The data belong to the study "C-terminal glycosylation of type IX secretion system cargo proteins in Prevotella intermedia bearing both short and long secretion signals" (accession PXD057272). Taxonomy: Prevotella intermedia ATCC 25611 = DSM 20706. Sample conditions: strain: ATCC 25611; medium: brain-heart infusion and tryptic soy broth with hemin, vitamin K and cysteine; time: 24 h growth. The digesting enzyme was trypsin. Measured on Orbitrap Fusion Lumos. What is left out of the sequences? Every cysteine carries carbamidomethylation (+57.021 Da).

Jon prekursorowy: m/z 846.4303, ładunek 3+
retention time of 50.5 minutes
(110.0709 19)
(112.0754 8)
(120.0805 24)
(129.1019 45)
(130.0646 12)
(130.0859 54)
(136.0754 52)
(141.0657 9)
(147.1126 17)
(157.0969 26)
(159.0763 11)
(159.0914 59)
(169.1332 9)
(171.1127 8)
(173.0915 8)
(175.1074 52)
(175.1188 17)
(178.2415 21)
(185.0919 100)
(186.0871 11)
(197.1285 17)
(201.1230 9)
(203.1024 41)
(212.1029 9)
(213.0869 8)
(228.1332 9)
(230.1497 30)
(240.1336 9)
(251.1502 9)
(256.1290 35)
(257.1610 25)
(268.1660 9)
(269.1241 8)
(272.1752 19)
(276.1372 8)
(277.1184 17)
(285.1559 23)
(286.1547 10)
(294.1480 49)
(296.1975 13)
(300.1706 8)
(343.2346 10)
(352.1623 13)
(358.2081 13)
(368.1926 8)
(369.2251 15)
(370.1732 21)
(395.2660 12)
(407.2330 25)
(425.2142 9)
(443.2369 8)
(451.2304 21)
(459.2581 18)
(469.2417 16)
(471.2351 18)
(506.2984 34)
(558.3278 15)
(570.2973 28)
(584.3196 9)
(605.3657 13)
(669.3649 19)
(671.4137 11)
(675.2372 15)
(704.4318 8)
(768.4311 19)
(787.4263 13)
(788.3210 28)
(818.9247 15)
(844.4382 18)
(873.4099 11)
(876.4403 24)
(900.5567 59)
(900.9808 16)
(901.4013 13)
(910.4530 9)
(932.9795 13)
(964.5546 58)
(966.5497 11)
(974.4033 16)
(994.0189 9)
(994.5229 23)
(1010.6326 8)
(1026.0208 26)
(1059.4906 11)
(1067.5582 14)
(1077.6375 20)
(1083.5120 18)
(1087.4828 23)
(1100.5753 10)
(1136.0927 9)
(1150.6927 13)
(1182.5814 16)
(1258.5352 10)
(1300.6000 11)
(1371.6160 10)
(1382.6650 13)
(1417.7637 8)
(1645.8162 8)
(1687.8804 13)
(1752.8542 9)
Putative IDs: {"TTAGGVWLDGYSDHLPVVVYLM[Oxidation]K": "99%"}
Calculated mass: 2536.2672 Da
Explained intensity: 66%
Bond coverage: 13 of 22
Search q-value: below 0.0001
Measured neutral mass: 2536.269 Da
Residues the ladder does not order: A3-V6, G10-H14, P16-V17
Fragment matches:
110.0709: H immonium
129.1019: y1-H2O
130.0859: y1-NH3
136.0754: Y immonium
147.1126: y1
157.0969: internal GV
159.0914: W immonium
169.1332: internal PV-CO
173.0915: internal TA
175.1074: a2
185.0919: b2-H2O
186.0871: internal AGG
197.1285: internal PV
203.1024: b2
230.1497: y2-CH4SO
251.1502: internal HL
256.1290: b3-H2O
272.1752: internal WL-CO
276.1372: y2-H2O
277.1184: y2-NH3
285.1559: internal AGGV
286.1547: internal VW
294.1480: y2
296.1975: internal PVV
300.1706: internal WL
343.2346: y3-CH4SO
370.1732: b5-H2O
395.2660: internal PVVV
407.2330: y3
469.2417: b6-H2O
506.2984: y4-CH4SO
558.3278: internal PVVVY
570.2973: y4
605.3657: y5-CH4SO
669.3649: y5
671.4137: internal PVVVYL
704.4318: y6-CH4SO
768.4311: y6
818.9247: y14^2+
844.4382: y15-CH4SO^2+
876.4403: y15^2+
900.5567: y8-CH4SO
900.9808: y16-CH4SO^2+
932.9795: y16^2+
964.5546: y8
994.0189: y17-CH4SO^2+
1026.0208: y17^2+
1077.6375: y9
1150.6927: y10-CH4SO
1687.8804: y15-CH4SO